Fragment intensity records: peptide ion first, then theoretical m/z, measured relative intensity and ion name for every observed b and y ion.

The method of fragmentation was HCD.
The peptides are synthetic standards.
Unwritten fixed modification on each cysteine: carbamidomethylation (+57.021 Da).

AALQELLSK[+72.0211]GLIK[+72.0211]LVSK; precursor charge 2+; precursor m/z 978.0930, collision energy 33
<peaks>
143.081/30 = b2
147.113/100 = y1
234.145/40 = y2
256.166/55 = b3
333.213/19 = y3
384.224/27 = b4
446.297/33 = y4
513.267/36 = b5
646.413/46 = y5
929.603/84 = y8
1129.719/39 = y9
1216.751/76 = y10
1329.835/42 = y11
1442.919/24 = y12
</peaks>

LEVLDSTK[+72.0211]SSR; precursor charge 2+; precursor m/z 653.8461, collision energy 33
<peaks>
175.119/7 = y1
243.134/100 = b2
262.151/4 = y2
342.202/25 = b3
349.183/9 = y3
369.193/1 = y6^2
455.286/1 = b4
483.249/1 = y8^2
549.299/8 = y4
570.313/1 = b5
650.347/11 = y5
737.379/47 = y6
852.406/90 = y7
965.490/82 = y8
1064.558/59 = y9
1193.601/10 = y10
</peaks>

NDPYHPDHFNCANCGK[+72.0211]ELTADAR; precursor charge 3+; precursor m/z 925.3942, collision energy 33
<peaks>
175.119/15 = y1
230.077/13 = b2
246.156/100 = y2
327.130/13 = b3
361.183/8 = y3
432.220/12 = y4
488.699/2 = b8^2
490.193/3 = b4
533.268/30 = y5
619.255/10 = b10^2
627.252/17 = b5
646.352/36 = y6
689.325/2 = y12^2
775.394/48 = y7
839.332/6 = b7
975.511/14 = y8
976.391/10 = b8
1025.939/5 = y17^2
1032.532/51 = y9
1123.459/8 = b9
1237.502/7 = b10
1330.566/8 = y22^2
1651.716/7 = y14
2050.871/2 = y17
</peaks>

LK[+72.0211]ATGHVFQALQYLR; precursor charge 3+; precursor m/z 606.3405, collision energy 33
<peaks>
175.119/99 = y1
226.137/1 = y3^2
272.160/3 = b5^2
288.203/5 = y2
314.207/25 = b2
340.690/34 = b6^2
346.708/1 = y5^2
385.245/7 = b3
390.224/9 = b7^2
451.266/16 = y3
463.758/4 = b8^2
527.788/100 = b9^2
543.314/6 = b5
563.306/4 = b10^2
579.325/27 = y4
637.854/10 = y10^2
666.365/14 = y11^2
680.373/23 = b6
692.409/27 = y5
716.888/6 = y12^2
752.407/30 = y13^2
763.446/48 = y6
779.441/7 = b7
852.465/25 = y14^2
891.505/46 = y7
926.509/5 = b8
1038.573/90 = y8
1054.568/4 = b9
1125.605/7 = b10
1137.641/39 = y9
1274.700/4 = y10
1331.722/4 = y11
1432.770/2 = y12
</peaks>

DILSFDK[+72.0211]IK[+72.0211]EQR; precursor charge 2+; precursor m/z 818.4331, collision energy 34
<peaks>
175.119/35 = y1
229.118/65 = b2
303.178/24 = y2
342.202/17 = b3
429.234/16 = b4
432.220/24 = y3
632.336/57 = y4
745.420/35 = y5
891.446/4 = b7
945.536/47 = y6
1060.563/58 = y7
1204.646/9 = b9
1207.632/49 = y8
1294.664/100 = y9
1407.748/20 = y10
</peaks>

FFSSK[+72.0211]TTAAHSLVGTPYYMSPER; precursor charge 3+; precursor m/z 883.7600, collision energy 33
<peaks>
175.119/33 = y1
295.144/35 = b2
382.176/5 = b3
401.214/9 = y3
488.246/14 = y4
521.737/14 = y8^2
619.287/27 = y5
619.296/27 = b11^2
782.350/35 = y6
945.413/22 = y7
990.978/7 = y18^2
1042.466/100 = y8
1134.552/6 = y20^2
1143.514/14 = y9
1178.068/22 = y21^2
1200.535/69 = y10
1251.602/13 = y22^2
1299.604/36 = y11
1412.688/18 = y12
1499.720/30 = y13
1636.779/13 = y14
1707.816/8 = y15
</peaks>

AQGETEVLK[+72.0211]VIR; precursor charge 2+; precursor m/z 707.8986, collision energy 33
<peaks>
175.119/28 = y1
200.103/30 = b2
257.124/13 = b3
288.203/11 = y2
386.167/2 = b4
387.271/12 = y3
487.215/1 = b5
587.388/15 = y4
700.472/32 = y5
715.326/1 = b7
799.540/26 = y6
928.583/22 = y7
1029.630/52 = y8
1158.673/10 = y9
1215.694/100 = y10
</peaks>

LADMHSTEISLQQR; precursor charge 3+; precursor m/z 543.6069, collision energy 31
<peaks>
175.119/17 = y1
185.128/17 = b2
303.178/13 = y2
316.180/7 = y5^2
431.236/36 = y3
443.192/13 = b8^2
531.283/1 = y9^2
544.320/100 = y4
568.255/6 = b5
599.812/1 = y10^2
631.352/78 = y5
655.287/1 = b6
722.846/10 = y12^2
727.851/1 = b13^2
744.436/12 = y6
756.334/4 = b7
758.365/18 = y13^2
873.479/7 = y7
885.377/27 = b8
974.527/9 = y8
998.461/6 = b9
1061.559/27 = y9
</peaks>

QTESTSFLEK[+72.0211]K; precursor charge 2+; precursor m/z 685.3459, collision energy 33
<peaks>
147.113/29 = y1
230.114/17 = b2
347.229/100 = y2
359.156/3 = b3
446.188/1 = b4
476.271/38 = y3
589.356/45 = y4
736.424/39 = y5
823.456/63 = y6
924.504/34 = y7
1011.536/53 = y8
1023.463/6 = b9
1140.578/40 = y9
1223.579/4 = b10
1241.626/12 = y10
</peaks>

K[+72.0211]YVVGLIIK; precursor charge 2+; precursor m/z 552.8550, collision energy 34
<peaks>
147.113/25 = y1
260.197/32 = y2
272.197/4 = y5^2
364.187/46 = b2
373.281/18 = y3
463.255/40 = b3
486.365/4 = y4
543.386/34 = y5
562.324/3 = b4
619.345/4 = b5
642.455/51 = y6
732.429/12 = b6
741.523/100 = y7
845.513/2 = b7
904.587/38 = y8
</peaks>

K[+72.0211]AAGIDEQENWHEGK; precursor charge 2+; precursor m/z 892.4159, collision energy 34
<peaks>
147.113/13 = y1
204.134/47 = y2
272.160/53 = b2
333.177/21 = y3
343.198/100 = b3
400.219/33 = b4
470.236/59 = y4
513.303/6 = b5
628.330/5 = b6
656.315/27 = y5
756.839/5 = y13^2
770.358/26 = y6
899.401/22 = y7
1027.459/14 = y8
1156.502/32 = y9
1271.529/64 = y10
1384.613/13 = y11
1441.634/44 = y12
1512.671/42 = y13
1583.708/13 = y14
</peaks>

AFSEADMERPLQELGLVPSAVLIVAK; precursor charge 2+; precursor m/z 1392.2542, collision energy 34
<peaks>
147.113/25 = y1
218.150/41 = y2
219.113/6 = b2
306.145/7 = b3
317.218/44 = y3
430.302/26 = y4
543.386/20 = y5
642.455/9 = y6
752.840/25 = b13^2
809.383/16 = b14^2
837.893/89 = b15^2
894.435/28 = b16^2
897.577/39 = y9
943.969/19 = b17^2
1037.436/38 = b9
1071.530/6 = b20^2
1082.132/8 = y20^2
1247.573/15 = b11
1375.631/16 = b12
1504.674/13 = b13
1617.758/15 = b14
1674.779/13 = b15
1787.863/33 = b16
1886.932/100 = b17
</peaks>

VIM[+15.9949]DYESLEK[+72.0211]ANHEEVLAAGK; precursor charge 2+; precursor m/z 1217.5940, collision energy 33
<peaks>
204.134/55 = y2
213.160/43 = b2
275.171/84 = y3
346.208/100 = y4
459.293/59 = y5
1067.548/54 = y10
</peaks>

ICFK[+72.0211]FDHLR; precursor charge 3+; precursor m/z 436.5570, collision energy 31
<peaks>
175.119/33 = y1
213.135/6 = y3^2
270.648/2 = y4^2
274.122/5 = b2
288.203/22 = y2
344.182/5 = y5^2
425.262/46 = y3
444.240/34 = y6^2
517.775/48 = y7^2
540.289/34 = y4
687.357/100 = y5
887.473/55 = y6
1034.542/5 = y7
</peaks>